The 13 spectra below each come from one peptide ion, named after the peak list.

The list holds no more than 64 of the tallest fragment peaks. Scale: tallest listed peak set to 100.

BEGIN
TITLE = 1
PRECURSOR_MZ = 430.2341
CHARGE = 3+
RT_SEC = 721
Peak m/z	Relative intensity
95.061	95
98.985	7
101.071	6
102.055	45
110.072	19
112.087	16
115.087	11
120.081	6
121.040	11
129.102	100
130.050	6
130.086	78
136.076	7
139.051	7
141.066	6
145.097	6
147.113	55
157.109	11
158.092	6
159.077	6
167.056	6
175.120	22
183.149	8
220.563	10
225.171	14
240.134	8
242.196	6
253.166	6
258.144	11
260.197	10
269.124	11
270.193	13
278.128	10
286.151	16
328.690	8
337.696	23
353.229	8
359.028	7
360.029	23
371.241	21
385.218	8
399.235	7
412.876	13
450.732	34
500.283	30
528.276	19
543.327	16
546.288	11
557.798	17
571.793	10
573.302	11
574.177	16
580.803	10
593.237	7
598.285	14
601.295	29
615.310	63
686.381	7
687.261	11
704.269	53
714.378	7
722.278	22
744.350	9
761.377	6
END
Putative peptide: RLTEDERIEK
Est. probability: 99%
PTMs: none
Error: +1.7 ppm
Stretches of unproven order: R1-L2, I8-E9
Matched peaks:
102.06 Imm-E
112.09 Imm-R-17
129.10 y1-18
130.09 y1-17
147.11 y1
242.20 a2
253.17 b2-17
258.14 y2-18
270.19 b2
328.69 y5-18^2
337.70 y5^2
353.23 b3-18
371.24 b3
399.24 int ERI
450.73 b7^2
500.28 b4
528.28 int ERIE
571.79 b9^2
598.29 b5-17
615.31 b5
744.35 b6

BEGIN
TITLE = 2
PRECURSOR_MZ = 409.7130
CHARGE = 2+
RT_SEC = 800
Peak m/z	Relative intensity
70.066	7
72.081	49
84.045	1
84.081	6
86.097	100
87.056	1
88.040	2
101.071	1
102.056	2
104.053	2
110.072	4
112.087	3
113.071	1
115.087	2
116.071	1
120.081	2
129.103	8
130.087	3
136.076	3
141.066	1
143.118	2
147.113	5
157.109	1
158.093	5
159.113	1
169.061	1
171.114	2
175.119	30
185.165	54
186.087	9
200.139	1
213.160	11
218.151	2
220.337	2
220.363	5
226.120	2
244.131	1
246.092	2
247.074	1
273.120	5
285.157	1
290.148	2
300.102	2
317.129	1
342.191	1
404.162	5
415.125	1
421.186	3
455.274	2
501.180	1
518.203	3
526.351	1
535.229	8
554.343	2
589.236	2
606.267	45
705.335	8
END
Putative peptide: LVANMDR
Est. probability: 99%
PTMs: none
Error: -0.2 ppm
Stretches of unproven order: none
Matched peaks:
72.08 Imm-V
86.10 Imm-L/I
87.06 Imm-N
88.04 Imm-D
104.05 Imm-M
112.09 Imm-R-17
143.12 int VA-28
157.11 y1-18
158.09 y1-17
171.11 int VA
175.12 y1
185.17 a2
186.09 int AN
213.16 b2
246.09 int NM
247.07 int MD
273.12 y2-17
285.16 int VAN
290.15 y2
317.13 int ANM
404.16 y3-17
421.19 y3
518.20 y4-17
535.23 y4
589.24 y5-17
606.27 y5
705.34 y6

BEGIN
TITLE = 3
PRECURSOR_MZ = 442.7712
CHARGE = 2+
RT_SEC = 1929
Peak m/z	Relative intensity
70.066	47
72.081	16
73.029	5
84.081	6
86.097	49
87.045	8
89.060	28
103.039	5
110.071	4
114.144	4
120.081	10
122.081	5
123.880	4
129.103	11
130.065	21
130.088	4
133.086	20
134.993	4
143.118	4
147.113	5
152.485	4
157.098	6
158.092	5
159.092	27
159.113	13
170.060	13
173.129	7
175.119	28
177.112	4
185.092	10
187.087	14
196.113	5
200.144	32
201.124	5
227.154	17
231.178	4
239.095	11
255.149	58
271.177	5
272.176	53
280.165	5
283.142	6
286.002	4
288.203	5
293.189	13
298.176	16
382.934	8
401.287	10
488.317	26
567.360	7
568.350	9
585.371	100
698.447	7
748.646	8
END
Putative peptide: WLPSILR
Est. probability: 99%
PTMs: none
Error: -0.1 ppm
Stretches of unproven order: none
Matched peaks:
70.07 Imm-P
86.10 Imm-L/I
157.10 int PS-28
158.09 y1-17
159.09 Imm-W
173.13 int SI-28
175.12 y1
185.09 int PS
201.12 int SI
271.18 y2-17
272.18 a2
280.17 int LPS-18
288.20 y2
293.19 y5^2
298.18 int LPS
401.29 y3
488.32 y4
567.36 y5-18
568.35 y5-17
585.37 y5
698.45 y6

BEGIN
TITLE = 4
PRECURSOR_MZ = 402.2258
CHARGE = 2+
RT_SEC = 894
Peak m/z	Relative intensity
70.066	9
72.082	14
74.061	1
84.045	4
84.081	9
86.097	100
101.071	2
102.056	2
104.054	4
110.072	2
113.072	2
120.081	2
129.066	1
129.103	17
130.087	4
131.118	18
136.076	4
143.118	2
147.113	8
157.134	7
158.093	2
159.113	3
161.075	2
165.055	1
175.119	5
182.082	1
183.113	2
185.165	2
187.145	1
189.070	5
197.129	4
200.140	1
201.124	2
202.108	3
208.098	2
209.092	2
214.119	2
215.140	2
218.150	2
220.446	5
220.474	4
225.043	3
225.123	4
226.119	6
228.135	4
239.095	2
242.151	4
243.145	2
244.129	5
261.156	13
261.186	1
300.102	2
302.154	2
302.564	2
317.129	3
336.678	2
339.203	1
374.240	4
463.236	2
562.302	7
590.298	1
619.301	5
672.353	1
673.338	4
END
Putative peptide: LQGMLNK
Est. probability: 99%
PTMs: none
Error: -0.1 ppm
Stretches of unproven order: L1-Q2, G3-M4
Matched peaks:
84.05 Imm-Q-17
84.08 Imm-K-17
86.10 Imm-L/I
101.07 Imm-Q
104.05 Imm-M
129.10 y1-18
130.09 y1-17
147.11 y1
161.08 int GM-28
189.07 int GM
200.14 int LN-28
225.12 b2-17
228.14 int LN
242.15 b2
243.15 y2-18
244.13 y2-17
261.16 y2
302.15 int GML
317.13 int QGM
374.24 y3
562.30 y5
673.34 y6-17

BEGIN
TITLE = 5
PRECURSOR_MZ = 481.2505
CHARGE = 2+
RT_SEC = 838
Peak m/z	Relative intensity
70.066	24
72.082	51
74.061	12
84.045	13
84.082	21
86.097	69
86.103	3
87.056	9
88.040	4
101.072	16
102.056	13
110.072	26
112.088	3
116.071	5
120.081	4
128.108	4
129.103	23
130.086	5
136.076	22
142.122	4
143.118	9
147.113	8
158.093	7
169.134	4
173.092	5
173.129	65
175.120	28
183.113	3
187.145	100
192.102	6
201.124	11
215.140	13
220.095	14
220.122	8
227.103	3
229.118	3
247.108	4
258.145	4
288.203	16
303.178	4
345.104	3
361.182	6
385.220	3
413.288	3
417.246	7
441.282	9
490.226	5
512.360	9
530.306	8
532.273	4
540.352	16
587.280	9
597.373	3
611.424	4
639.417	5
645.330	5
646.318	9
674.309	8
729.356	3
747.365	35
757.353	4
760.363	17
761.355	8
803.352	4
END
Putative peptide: TLTNDEIR
Est. probability: 99%
PTMs: none
Error: -1.2 ppm
Stretches of unproven order: T1-L2
Matched peaks:
74.06 a1
84.05 Imm-E-18
86.10 Imm-L/I
87.06 Imm-N
88.04 Imm-D
102.06 Imm-E
112.09 Imm-R-17
158.09 y1-17
175.12 y1
187.15 a2
215.14 b2
288.20 y2
417.25 y3
532.27 y4
646.32 y5
729.36 y6-18
747.37 y6

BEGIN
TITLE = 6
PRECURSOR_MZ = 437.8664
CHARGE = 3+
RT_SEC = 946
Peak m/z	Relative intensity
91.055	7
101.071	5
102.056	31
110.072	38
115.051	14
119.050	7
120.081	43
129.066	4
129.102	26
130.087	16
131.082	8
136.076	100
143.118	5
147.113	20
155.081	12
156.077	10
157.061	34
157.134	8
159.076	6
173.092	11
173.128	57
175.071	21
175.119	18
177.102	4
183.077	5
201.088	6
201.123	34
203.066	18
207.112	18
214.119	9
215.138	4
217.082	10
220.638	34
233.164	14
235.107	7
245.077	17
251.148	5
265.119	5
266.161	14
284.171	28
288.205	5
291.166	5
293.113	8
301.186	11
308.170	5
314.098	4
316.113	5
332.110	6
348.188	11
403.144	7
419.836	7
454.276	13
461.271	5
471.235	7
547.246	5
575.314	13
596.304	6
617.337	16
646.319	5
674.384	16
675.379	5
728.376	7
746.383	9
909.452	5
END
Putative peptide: SDEAYEYGIHK
Est. probability: 99%
PTMs: none
Error: -0.4 ppm
Stretches of unproven order: S1-D2, G8-I9
Matched peaks:
102.06 Imm-E
110.07 Imm-H
129.10 y1-18
130.09 y1-17
136.08 Imm-Y
147.11 y1
175.07 a2
203.07 b2
266.16 y2-18
284.17 y2
308.17 int GIH
314.10 b3-18
316.11 int DEA
332.11 b3
403.14 b4
454.28 y4
471.24 int YGIH
617.34 y5
728.38 y6-18
746.38 y6
909.45 y7

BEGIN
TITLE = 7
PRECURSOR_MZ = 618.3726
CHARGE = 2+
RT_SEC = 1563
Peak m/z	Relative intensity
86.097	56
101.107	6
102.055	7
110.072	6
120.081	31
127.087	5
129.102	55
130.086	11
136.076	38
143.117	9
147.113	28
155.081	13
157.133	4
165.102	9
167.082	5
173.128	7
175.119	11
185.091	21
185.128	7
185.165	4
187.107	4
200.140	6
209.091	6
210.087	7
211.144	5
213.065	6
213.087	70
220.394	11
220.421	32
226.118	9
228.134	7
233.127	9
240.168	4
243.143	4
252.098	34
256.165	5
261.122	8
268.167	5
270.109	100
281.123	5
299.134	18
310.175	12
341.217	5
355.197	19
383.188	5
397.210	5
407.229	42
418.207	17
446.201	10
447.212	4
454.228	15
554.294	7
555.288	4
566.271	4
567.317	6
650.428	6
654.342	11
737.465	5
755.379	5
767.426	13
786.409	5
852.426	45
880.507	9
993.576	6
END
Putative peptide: KNILLSIGSYK
Est. probability: 99%
PTMs: none
Error: +1.7 ppm
Stretches of unproven order: K1-N2
Matched peaks:
86.10 Imm-L/I
101.11 a1
129.10 y1-18
130.09 y1-17
136.08 Imm-Y
147.11 y1
226.12 b2-17
243.14 b2
310.18 y2
341.22 int NIL
397.21 y3
454.23 y4
567.32 y5
654.34 y6
767.43 y7
880.51 y8

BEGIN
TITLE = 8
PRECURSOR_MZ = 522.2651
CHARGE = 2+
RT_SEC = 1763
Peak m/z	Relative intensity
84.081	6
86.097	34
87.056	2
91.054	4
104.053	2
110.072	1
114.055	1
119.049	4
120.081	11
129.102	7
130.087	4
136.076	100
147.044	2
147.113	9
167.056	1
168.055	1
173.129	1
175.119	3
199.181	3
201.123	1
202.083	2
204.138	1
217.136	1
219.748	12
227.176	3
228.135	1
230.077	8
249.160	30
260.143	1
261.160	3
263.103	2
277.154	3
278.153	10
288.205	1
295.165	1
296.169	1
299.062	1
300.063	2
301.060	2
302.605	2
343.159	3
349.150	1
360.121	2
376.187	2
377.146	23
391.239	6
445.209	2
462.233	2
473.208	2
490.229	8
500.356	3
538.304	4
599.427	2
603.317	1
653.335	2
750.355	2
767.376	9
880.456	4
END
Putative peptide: YLNDFLMK
Est. probability: 99%
PTMs: none
Error: -0.1 ppm
Stretches of unproven order: none
Matched peaks:
84.08 Imm-K-17
86.10 Imm-L/I
87.06 Imm-N
104.05 Imm-M
120.08 Imm-F
129.10 y1-18
130.09 y1-17
136.08 Imm-Y
147.11 y1
202.08 int ND-28
228.14 int LN
230.08 int ND
249.16 a2
260.14 y2-18
261.16 int FL
263.10 int DF
277.15 b2
278.15 y2
343.16 int LND
376.19 int DFL
377.15 int NDF
391.24 y3
490.23 int LNDF
538.30 y4
653.34 y5
750.36 y6-17
767.38 y6
880.46 y7

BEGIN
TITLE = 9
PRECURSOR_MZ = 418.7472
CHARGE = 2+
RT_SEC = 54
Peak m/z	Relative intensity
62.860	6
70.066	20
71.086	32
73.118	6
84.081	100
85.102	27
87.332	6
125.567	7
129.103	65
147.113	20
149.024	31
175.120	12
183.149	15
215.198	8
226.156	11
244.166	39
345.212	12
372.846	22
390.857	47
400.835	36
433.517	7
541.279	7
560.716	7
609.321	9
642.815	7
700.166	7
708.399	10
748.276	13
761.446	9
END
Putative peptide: KVYTTPK
Est. probability: 99%
PTMs: none
Error: -0.6 ppm
Stretches of unproven order: Y3-T4
Matched peaks:
70.07 Imm-P
84.08 Imm-K-17
129.10 y1-18
147.11 y1
226.16 y2-18
244.17 y2
345.21 y3
609.32 y5
708.40 y6

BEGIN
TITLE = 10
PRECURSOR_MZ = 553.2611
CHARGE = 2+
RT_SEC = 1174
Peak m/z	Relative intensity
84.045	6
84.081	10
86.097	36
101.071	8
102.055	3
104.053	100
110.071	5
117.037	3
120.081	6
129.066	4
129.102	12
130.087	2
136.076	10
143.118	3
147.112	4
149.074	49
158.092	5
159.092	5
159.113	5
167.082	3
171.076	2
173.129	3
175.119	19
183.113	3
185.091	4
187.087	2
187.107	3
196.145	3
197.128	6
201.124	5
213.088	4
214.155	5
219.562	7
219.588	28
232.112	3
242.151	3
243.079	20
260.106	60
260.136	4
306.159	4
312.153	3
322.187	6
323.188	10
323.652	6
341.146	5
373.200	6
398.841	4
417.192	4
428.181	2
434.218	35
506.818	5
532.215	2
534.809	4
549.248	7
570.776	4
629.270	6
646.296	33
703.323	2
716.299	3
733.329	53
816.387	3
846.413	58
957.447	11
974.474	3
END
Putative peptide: MQISPDQMR
Est. probability: 99%
PTMs: none
Error: +1.9 ppm
Stretches of unproven order: none
Matched peaks:
84.05 Imm-Q-17
86.10 Imm-L/I
101.07 Imm-Q
104.05 Imm-M
158.09 y1-17
167.08 int SP-18
173.13 int IS-28
175.12 y1
183.11 int IS-18
185.09 int SP
201.12 int IS
213.09 int PD
214.16 int QI-28
232.11 a2
242.15 int QI
243.08 b2-17
260.11 b2
306.16 y2
323.65 y5^2
341.15 int PDQ
417.19 y3-17
428.18 int SPDQ
434.22 y3
532.22 y4-17
549.25 y4
629.27 y5-17
646.30 y5
716.30 y6-17
733.33 y6
846.41 y7
957.45 y8-17
974.47 y8

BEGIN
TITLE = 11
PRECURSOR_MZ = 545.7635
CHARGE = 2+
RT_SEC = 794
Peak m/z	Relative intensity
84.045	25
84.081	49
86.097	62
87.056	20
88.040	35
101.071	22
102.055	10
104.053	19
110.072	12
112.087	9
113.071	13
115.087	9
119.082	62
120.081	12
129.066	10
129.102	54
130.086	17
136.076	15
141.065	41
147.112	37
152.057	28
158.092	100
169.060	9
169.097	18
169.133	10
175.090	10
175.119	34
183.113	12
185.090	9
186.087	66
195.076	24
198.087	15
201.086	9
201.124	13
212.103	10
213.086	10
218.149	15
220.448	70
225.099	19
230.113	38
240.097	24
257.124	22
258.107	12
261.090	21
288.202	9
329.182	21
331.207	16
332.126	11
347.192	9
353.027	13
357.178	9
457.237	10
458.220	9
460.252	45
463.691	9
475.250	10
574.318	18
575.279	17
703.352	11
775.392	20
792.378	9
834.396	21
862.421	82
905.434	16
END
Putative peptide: NAAMEVQEAK
Est. probability: 99%
PTMs: none
Error: -0.0 ppm
Stretches of unproven order: N1-A2
Matched peaks:
84.05 Imm-E-18
84.08 Imm-K-17
87.06 a1
101.07 Imm-Q
102.06 Imm-E
104.05 Imm-M
129.10 y1-18
130.09 y1-17
147.11 y1
158.09 a2
169.06 b2-17
186.09 b2
201.12 y2-17
218.15 y2
240.10 b3-17
257.12 b3
329.18 y3-18
332.13 int AME
347.19 y3
357.18 int EVQ
457.24 y4-18
458.22 y4-17
475.25 y4
574.32 y5
703.35 y6
834.40 y7
905.43 y8

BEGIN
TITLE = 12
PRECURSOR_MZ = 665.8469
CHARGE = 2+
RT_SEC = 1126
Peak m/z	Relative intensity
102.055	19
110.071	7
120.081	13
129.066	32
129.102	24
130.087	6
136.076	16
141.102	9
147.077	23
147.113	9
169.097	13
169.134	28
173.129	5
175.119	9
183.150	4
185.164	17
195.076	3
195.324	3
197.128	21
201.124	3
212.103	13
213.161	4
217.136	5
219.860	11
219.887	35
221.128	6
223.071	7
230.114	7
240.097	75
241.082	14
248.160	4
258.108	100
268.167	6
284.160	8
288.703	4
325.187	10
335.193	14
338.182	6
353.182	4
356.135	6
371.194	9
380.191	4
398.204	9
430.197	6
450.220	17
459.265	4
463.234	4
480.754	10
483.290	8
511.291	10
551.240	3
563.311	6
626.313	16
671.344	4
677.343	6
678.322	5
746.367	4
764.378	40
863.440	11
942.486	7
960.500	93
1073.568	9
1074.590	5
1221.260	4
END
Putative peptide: EQIPVSNIDSTK
Est. probability: 99%
PTMs: none
Error: +1.2 ppm
Stretches of unproven order: E1-Q2, N7-I8
Matched peaks:
102.06 a1
129.10 y1-18
130.09 y1-17
147.11 y1
169.13 int PV-28
197.13 int PV
230.11 a2
240.10 b2-18
241.08 b2-17
248.16 y2
258.11 b2
284.16 int PVS
335.19 y3
353.18 b3-18
371.19 b3
398.20 int PVSN
450.22 y4
480.75 y9^2
511.29 int PVSNI
626.31 int PVSNID
677.34 y6
746.37 y7-18
764.38 y7
863.44 y8
942.49 y9-18
960.50 y9

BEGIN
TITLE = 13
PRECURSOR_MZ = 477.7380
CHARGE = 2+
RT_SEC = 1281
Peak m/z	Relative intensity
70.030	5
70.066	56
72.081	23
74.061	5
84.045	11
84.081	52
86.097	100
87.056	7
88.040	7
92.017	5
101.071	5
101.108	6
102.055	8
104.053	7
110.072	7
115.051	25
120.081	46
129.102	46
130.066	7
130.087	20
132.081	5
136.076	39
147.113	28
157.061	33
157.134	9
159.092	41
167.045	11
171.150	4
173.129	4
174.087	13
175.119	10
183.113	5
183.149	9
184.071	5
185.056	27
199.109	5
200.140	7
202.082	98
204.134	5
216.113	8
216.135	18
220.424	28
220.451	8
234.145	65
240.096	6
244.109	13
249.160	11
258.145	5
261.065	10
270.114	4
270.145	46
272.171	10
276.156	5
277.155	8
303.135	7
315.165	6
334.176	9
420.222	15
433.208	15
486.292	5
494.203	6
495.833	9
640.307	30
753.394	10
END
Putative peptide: SNLYGWSK
Est. probability: 99%
PTMs: none
Error: +0.8 ppm
Stretches of unproven order: S1-N2, Y4-G5
Matched peaks:
84.08 Imm-K-17
86.10 Imm-L/I
87.06 Imm-N
101.11 Imm-K
129.10 y1-18
130.09 y1-17
136.08 Imm-Y
147.11 y1
159.09 Imm-W
174.09 a2
184.07 b2-18
185.06 b2-17
202.08 b2
216.11 int GW-28
216.14 y2-18
234.15 y2
244.11 int GW
249.16 int LY-28
277.16 int LY
315.17 b3
334.18 int LYG
420.22 y3
494.20 int YGWS
640.31 y5
753.39 y6

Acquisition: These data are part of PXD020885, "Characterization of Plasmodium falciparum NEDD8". Species: Saccharomyces cerevisiae. Sample conditions: strain: BY4741; material: anti-HA immunoprecipitate of cell lysate; genotype: rub1 deletion expressing HA-tagged P. falciparum NEDD8; treatment: anti-HA immunoprecipitation; medium: YPD; extract: in-gel tryptic digest. Enzymatic digestion was performed using trypsin. Run on Q Exactive HF, fragmented with HCD.